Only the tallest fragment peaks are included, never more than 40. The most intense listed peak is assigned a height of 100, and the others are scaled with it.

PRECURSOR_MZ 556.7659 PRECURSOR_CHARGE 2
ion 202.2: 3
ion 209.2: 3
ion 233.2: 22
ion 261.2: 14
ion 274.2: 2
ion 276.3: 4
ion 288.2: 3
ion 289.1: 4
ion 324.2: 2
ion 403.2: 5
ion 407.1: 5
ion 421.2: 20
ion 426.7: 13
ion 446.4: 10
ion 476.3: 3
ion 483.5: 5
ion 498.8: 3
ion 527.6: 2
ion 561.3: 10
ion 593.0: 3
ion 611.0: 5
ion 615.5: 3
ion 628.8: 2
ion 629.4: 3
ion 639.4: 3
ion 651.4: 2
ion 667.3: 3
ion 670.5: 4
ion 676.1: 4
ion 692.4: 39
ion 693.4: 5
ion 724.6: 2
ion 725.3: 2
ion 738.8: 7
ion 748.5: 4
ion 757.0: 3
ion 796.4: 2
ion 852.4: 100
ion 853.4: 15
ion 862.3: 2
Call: FLC(+57.02)MDSALR - 99%
Elemental formula: C47H77N13O14S2; Calculated monoisotopic mass: 1111.5154 Da; Intensity explained: 76%; Bond coverage: 6 of 8; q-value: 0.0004; Protein match: A disintegrin and metalloproteinase with thrombospondin motifs 13 (ADAMTS13, Q76LX8); Residues: 917-925; Observed mass: 1111.517 Da; Stretches of unproven order: S6-A7, L8-R9
Labelled peaks: 233.2 (a2), 261.2 (b2), 288.2 (y2), 403.2 (b3-H2O), 421.2 (b3), 426.7 (y7^2+), 446.4 (y4), 483.5 (y8^2+), 561.3 (y5), 667.3 (b5), 692.4 (y6), 693.4 (y6 13C), 852.4 (y7), 853.4 (y7 13C)

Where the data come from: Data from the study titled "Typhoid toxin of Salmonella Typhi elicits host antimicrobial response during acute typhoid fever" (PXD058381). The sample was taken from Homo sapiens. The proteins were cleaved with trypsin. Fragmentation by CID; spectra measured on LTQ Orbitrap Elite. Fragments were measured at unit resolution, so match them within 0.5 m/z.